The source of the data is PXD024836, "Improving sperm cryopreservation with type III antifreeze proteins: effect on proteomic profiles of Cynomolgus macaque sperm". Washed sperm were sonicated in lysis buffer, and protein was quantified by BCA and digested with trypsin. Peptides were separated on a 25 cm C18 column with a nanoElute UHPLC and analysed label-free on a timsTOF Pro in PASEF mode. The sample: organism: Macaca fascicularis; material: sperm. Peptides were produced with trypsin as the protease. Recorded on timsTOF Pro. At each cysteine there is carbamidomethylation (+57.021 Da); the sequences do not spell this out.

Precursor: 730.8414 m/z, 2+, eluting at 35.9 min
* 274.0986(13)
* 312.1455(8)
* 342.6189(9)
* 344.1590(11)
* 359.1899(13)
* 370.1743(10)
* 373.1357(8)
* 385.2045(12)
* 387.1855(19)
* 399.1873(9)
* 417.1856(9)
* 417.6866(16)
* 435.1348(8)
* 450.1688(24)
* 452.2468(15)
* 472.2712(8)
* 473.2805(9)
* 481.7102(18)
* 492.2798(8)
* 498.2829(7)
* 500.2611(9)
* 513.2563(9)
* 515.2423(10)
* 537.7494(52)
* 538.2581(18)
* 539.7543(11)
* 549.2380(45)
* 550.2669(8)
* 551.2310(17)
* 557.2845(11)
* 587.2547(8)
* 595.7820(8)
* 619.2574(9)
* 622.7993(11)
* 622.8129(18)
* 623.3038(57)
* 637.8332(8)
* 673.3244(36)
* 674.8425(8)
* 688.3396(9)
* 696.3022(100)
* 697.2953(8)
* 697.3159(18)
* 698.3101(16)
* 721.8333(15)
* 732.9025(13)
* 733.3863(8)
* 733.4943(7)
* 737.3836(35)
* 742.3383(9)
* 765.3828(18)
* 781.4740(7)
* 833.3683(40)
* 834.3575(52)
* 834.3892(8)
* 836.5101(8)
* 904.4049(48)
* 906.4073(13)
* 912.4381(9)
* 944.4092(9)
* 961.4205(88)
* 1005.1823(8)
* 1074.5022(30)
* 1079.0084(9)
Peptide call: DTGLLGAHFVCDR (confidence 0.99)
PTMs: only the fixed ones; Calculated monoisotopic mass: 1459.6878 Da; Precursor mass error: -13.4 ppm; Share of listed intensity explained: 55%; Bond coverage: 10 of 12; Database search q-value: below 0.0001; Precursor neutral mass: 1459.668 Da
Peak assignments:
* 274.0986(13) b3+
* 312.1455(8) ?
* 342.6189(9) ?
* 344.1590(11) ?
* 359.1899(13) a4+
* 370.1743(10) ?
* 373.1357(8) ?
* 385.2045(12) ?
* 387.1855(19) b4+
* 399.1873(9) ?
* 417.1856(9) y6++
* 417.6866(16) ?
* 435.1348(8) ?
* 450.1688(24) y3+
* 452.2468(15) ?
* 472.2712(8) a5+
* 473.2805(9) ?
* 481.7102(18) ?
* 492.2798(8) ?
* 498.2829(7) ?
* 500.2611(9) b5+
* 513.2563(9) ?
* 515.2423(10) ?
* 537.7494(52) y9++
* 538.2581(18) ?
* 539.7543(11) ?
* 549.2380(45) y4+
* 550.2669(8) ?
* 551.2310(17) ?
* 557.2845(11) b6+
* 587.2547(8) ?
* 595.7820(8) ?
* 619.2574(9) ?
* 622.7993(11) ?
* 622.8129(18) y11++
* 623.3038(57) ?
* 637.8332(8) ?
* 673.3244(36) y12++
* 674.8425(8) ?
* 688.3396(9) ?
* 696.3022(100) y5+
* 697.2953(8) ?
* 697.3159(18) ?
* 698.3101(16) ?
* 721.8333(15) p-H2O++
* 732.9025(13) ?
* 733.3863(8) ?
* 733.4943(7) ?
* 737.3836(35) a8+
* 742.3383(9) ?
* 765.3828(18) b8+
* 781.4740(7) ?
* 833.3683(40) y6+
* 834.3575(52) ?
* 834.3892(8) ?
* 836.5101(8) ?
* 904.4049(48) y7+
* 906.4073(13) ?
* 912.4381(9) b9+
* 944.4092(9) y8-NH3+
* 961.4205(88) y8+
* 1005.1823(8) ?
* 1074.5022(30) y9+
* 1079.0084(9) ?